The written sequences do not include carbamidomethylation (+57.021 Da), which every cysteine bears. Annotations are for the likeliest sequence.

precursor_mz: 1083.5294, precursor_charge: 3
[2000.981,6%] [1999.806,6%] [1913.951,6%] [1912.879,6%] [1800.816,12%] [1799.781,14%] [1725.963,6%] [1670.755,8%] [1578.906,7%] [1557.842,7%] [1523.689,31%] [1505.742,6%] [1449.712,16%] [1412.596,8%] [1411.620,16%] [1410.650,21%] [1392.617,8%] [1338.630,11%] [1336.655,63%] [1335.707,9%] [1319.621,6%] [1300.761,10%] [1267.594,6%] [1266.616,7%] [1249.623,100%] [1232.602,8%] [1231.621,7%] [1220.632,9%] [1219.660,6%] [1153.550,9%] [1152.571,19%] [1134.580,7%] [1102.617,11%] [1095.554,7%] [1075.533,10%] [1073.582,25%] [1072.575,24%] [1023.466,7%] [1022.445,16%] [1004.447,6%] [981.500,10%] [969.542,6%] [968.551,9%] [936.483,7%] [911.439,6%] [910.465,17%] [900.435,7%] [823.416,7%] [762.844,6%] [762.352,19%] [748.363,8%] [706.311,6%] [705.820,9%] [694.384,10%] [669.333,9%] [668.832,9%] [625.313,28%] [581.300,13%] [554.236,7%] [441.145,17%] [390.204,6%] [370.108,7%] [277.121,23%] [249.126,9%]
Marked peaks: 249.13 [a2], 277.12 [b2], 390.20 [IFE internal], 581.30 [y5], 625.31 [y12²⁺], 668.83 [y13²⁺], 669.33 [y13²⁺+i], 694.38 [y6], 705.82 [b13²⁺], 762.35 [b14²⁺], 823.42 [y7], 910.47 [y8], 911.44 [y17-NH3²⁺], 981.50 [y9], 1004.45 [b9-H2O], 1022.45 [b9], 1095.55 [y10], 1152.57 [y11], 1231.62 [y12-H2O], 1232.60 [y12-NH3], 1249.62 [y12], 1319.62 [y13-NH3], 1336.66 [y13], 1392.62 [b13-H2O], 1410.65 [b13], 1449.71 [y14], 1523.69 [b14], 1670.76 [b15], 1799.78 [b16], 1912.88 [b17]
What it could be: {"EFAYGGHPYPFSGIFEISPGNASELGETFK": "fairly high, 90%"}
Theoretical neutral mass: 3247.5138 Da | Share of listed intensity explained: 62% | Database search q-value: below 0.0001 | Protein: Deubiquitinase DESI2 (DESI2, Q9BSY9) | Residues: 39-68 | Organism: Homo sapiens | Measured neutral mass: 3247.566 Da | Order taken from the database: E1-F2, A3-Y9, P10-G13, G26-K30

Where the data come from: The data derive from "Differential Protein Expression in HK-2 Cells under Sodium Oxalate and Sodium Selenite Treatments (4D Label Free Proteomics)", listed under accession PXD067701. The sample was taken from Homo sapiens. Enzyme used for proteolysis: trypsin. Spectra were recorded on Q Exactive using HCD fragmentation.